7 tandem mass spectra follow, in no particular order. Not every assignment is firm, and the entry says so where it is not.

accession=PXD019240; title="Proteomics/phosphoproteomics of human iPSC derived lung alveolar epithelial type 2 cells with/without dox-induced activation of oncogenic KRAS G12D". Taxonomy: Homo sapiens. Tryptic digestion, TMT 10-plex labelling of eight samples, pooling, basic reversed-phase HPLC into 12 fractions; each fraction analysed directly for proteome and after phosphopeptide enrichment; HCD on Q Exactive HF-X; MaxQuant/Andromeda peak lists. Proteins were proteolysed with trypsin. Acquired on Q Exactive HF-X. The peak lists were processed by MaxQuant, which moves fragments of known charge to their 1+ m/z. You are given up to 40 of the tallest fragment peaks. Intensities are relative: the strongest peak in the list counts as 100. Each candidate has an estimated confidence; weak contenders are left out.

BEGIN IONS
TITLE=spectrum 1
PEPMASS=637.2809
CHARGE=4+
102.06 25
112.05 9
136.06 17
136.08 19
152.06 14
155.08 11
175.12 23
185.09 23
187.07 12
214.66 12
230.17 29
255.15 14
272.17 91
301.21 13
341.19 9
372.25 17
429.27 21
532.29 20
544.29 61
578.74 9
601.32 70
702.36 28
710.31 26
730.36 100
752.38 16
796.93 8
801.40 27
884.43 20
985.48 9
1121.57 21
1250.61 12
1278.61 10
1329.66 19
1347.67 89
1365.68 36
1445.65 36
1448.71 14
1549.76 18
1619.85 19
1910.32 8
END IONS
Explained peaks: y1 +R (175.12), y2 +P (272.17), b1 +(+229.16)-A (301.21), b2 +A (372.25), b3 +G (429.27), b4 +D (544.29), b5 +G (601.32), b6 +E (730.36), b7 +A (801.40), y2-NH3 (255.15), y3-H3PO4 (341.19), y12-H3PO4 (1445.65), b8-H2O (884.43), b9-H2O (985.48), a6 (702.36), internal-GE (187.07), E immonium (102.06), intact tag (230.17)
Peptide matches:
1. (+229.16)-AAGDGEATTPEERES(+79.97)PTVS(+79.97)PR - 45%
2. (+229.16)-AAGDGEATT(+79.97)PEERESPTVS(+79.97)PR - 25%
3. (+229.16)-AAGDGEATTPEERESPT(+79.97)VS(+79.97)PR - 15%
4. (+229.16)-AAGDGEAT(+79.97)TPEERESPTVS(+79.97)PR - 10%
Same sequence; the site is what is uncertain.
Species: Homo sapiens | Neutral mass: 2545.094 Da

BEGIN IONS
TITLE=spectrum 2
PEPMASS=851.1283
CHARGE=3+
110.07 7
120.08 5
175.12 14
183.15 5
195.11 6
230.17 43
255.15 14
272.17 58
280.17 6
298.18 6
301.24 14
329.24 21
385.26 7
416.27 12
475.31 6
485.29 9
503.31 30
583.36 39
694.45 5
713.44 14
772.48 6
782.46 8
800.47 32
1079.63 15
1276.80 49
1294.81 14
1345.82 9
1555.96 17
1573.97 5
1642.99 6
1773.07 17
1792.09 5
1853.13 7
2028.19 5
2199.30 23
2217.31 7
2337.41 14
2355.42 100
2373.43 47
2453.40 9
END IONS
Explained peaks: y1 +R (175.12), y2 +P (272.17), y3 +I (385.26), y5 +PT (583.36), b1 +(+229.16)-V (329.24), b2 +S (416.27), b3 +S (503.31), b5 +PL (713.44), b6 +S (800.47), y2-NH3 (255.15), y10-H3PO4 (1276.80), b3-H2O (485.29), b6-H2O (782.46), b9-H3PO4 (1079.63), a1 (301.24), a3 (475.31), a6 (772.48), internal-SPL-H2O (280.17), internal-SPL (298.18), intact tag (230.17)
Peptide matches:
1. (+229.16)-VSSPLSPLS(+79.97)PGIK(+229.16)S(+79.97)PTIPR - 85%
2. (+229.16)-VSSPLS(+79.97)PLSPGIK(+229.16)S(+79.97)PTIPR - 10%
Same sequence; the site is what is uncertain.
Elemental formula: C103[13C]8H191N25[15N]2O36P2 | Calculated monoisotopic mass: 2550.3629 Da | Mass error: +0.1 ppm | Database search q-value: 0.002 | Species: Homo sapiens | Neutral mass: 2550.363 Da | Order taken from the database: P4-L5, P7-S14, P15-T16

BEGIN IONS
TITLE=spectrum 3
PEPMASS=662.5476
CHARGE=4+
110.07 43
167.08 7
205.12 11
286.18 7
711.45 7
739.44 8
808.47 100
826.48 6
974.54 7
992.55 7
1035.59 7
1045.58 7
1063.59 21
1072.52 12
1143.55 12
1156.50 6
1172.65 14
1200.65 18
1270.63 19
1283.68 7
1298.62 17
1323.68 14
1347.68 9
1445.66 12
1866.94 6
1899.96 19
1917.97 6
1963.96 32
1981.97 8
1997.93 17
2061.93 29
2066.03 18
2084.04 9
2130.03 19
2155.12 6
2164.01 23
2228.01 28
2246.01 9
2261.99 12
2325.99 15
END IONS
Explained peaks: y2 +VS (205.12), b3 2+ +(+229.16)-RGQ (286.18), b5 +PA (739.44), b6 +S (826.48), b10 (1298.62), b11 +M(+15.99) (1445.66), b6-H2O (808.47), b8-H3PO4 (992.55), b8-H2O (1072.52), b9-H3PO4 (1063.59), b9-H2O (1143.55), b10-H3PO4 (1200.65), b11-H3PO4 (1347.68), b17-H3PO4 (2061.93), b19-H3PO4 (2246.01), b19-H2O (2325.99), a5 (711.45), a10 (1270.63), H immonium (110.07)
Peptide matches:
1. (+229.16)-RGQPASPS(+79.97)AHM(+15.99)VSHSHS(+79.97)PSVVS - 20%
2. (+229.16)-RGQPAS(+79.97)PSAHM(+15.99)VSHSHS(+79.97)PSVVS - 20%
3. (+229.16)-RGQPASPS(+79.97)AHM(+15.99)VSHSHSPS(+79.97)VVS - 10%
4. (+229.16)-RGQPAS(+79.97)PSAHM(+15.99)VSHSHSPS(+79.97)VVS - 10%
5. something else - 40%
Same sequence; the site is what is uncertain.
Neutral mass: 2646.161 Da

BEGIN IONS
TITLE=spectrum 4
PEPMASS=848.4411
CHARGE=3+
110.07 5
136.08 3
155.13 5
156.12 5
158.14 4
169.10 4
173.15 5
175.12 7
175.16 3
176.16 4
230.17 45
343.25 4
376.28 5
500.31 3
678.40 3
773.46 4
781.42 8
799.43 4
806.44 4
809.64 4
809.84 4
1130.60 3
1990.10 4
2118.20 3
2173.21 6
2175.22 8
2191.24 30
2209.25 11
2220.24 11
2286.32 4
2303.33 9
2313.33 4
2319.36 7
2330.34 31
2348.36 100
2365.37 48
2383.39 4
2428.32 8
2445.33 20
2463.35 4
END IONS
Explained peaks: -
Peptide matches: unassigned
Neutral mass: 2542.301 Da

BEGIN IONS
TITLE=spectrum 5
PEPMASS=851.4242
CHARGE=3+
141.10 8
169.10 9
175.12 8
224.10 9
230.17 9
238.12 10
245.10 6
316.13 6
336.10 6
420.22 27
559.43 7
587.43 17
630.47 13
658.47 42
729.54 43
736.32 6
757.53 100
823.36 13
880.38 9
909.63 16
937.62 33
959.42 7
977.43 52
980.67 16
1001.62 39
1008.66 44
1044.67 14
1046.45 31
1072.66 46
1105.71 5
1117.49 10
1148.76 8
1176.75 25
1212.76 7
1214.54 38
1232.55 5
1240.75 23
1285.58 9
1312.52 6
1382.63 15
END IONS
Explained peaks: y1 +R (175.12), y4 +SSA (420.22), y7 +SND (736.32), y8 +S (823.36), y9 +G (880.38), y10 +P (977.43), y13 +PAS(+79.97) (1312.52), b1 +(+229.16)-K(+229.16) (587.43), b2 +A (658.47), b3 +V (757.53), b5 +PM(+15.99) (1001.62), b6 +A (1072.66), b8 +PA (1240.75), y10-H2O (959.42), y11-H3PO4 (1046.45), y12-H3PO4 (1117.49), y13-H3PO4 (1214.54), y14-H3PO4 (1285.58), y15-H3PO4 (1382.63), b5-CH4SO (937.62), b6-CH4SO (1008.66), b7-CH4SO (1105.71), b8-CH4SO (1176.75), a1 (559.43), a2 (630.47), a3 (729.54), a6 (1044.67), a8 (1212.76), internal-AP-CO (141.10), internal-AP (169.10), internal-PM(+15.99) (245.10), internal-PM(+15.99)A (316.13), internal-PAS(+79.97) (336.10), intact tag (230.17)
Peptide matches:
1. (+229.16)-K(+229.16)AVPM(+15.99)APAPAS(+79.97)PGSSNDSSAR - 99%
Elemental formula: C98[13C]8H177N28[15N]2O38PS | Calculated monoisotopic mass: 2551.2507 Da | Mass error: +0.0 ppm | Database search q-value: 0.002 | Species: Homo sapiens | Neutral mass: 2551.251 Da | Order taken from the database: P4-M5, P7-A8, P9-S11, S15-D17, S18-A20

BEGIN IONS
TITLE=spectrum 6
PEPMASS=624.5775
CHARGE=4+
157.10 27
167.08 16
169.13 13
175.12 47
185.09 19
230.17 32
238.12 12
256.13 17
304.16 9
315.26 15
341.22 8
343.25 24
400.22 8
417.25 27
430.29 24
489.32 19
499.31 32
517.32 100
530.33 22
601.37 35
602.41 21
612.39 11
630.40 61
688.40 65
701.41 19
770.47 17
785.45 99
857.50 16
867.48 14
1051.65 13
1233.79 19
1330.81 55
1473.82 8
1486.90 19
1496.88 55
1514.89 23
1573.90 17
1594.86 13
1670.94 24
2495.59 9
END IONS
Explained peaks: y1 +R (175.12), y2 +E (304.16), y3 +L (417.25), y4 +I (530.33), y5 +A (601.37), y6 +S (688.40), y7 +P (785.45), b1 +(+229.16)-I (343.25), b2 +S (430.29), b3 +S (517.32), b4 +L (630.40), y3-NH3 (400.22), b3-H2O (499.31), b4-H2O (612.39), b8-H2O (1051.65), a1 (315.26), a3 (489.32), a4 (602.41), internal-PS-CO (157.10), internal-PS-H2O (167.08), internal-PS (185.09), internal-PSA-H2O (238.12), internal-PSA (256.13), intact tag (230.17)
Peptide matches:
1. (+229.16)-ISSLPVSRPIS(+79.97)PS(+79.97)PSAILER - 50%
2. (+229.16)-ISSLPVS(+79.97)RPISPS(+79.97)PSAILER - 30%
3. (+229.16)-ISSLPVS(+79.97)RPIS(+79.97)PSPSAILER - 15%
Same sequence; the site is what is uncertain.
Species: Homo sapiens | Neutral mass: 2494.281 Da

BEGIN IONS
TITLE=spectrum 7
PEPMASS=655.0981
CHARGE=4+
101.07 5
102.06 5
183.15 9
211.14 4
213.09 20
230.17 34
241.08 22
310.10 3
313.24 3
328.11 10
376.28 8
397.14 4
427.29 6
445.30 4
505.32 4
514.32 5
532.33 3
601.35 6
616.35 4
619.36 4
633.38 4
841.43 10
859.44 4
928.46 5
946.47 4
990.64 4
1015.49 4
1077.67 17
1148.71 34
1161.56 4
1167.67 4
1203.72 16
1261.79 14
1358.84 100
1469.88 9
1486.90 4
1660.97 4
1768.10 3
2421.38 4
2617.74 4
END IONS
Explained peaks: y1 +K(+229.16) (376.28), y2 +E (505.32), y3 +Q (633.38), y4 +K(+229.16) (990.64), y5 +S (1077.67), y6 +A (1148.71), y7 +L (1261.79), y8 +P (1358.84), y9 +Q (1486.90), y11 +SS (1660.97), y3-NH3 (616.35), y9-NH3 (1469.88), b2-H3PO4 (241.08), b3-H3PO4 (328.11), b6-H3PO4 (859.44), b7-H3PO4 (946.47), b9-H3PO4 (1161.56), internal-PL-CO (183.15), internal-PL (211.14), internal-SK(+229.16)-H2O (427.29), internal-SK(+229.16) (445.30), internal-SSK(+229.16)-H2O (514.32), internal-SSK(+229.16) (532.33), internal-SSSK(+229.16) (619.36), Q immonium (101.07), E immonium (102.06), intact tag (230.17)
Peptide matches:
1. (+42.01)-S(+79.97)ESSSK(+229.16)SSQPLASK(+229.16)QEK(+229.16) - 70%
2. (+42.01)-SES(+79.97)SSK(+229.16)SSQPLASK(+229.16)QEK(+229.16) - 15%
3. (+42.01)-SESSS(+79.97)K(+229.16)SSQPLASK(+229.16)QEK(+229.16) - 5%
4. (+42.01)-SESS(+79.97)SK(+229.16)SSQPLASK(+229.16)QEK(+229.16) - 5%
Same sequence; the site is what is uncertain.
Species: Homo sapiens | Neutral mass: 2616.363 Da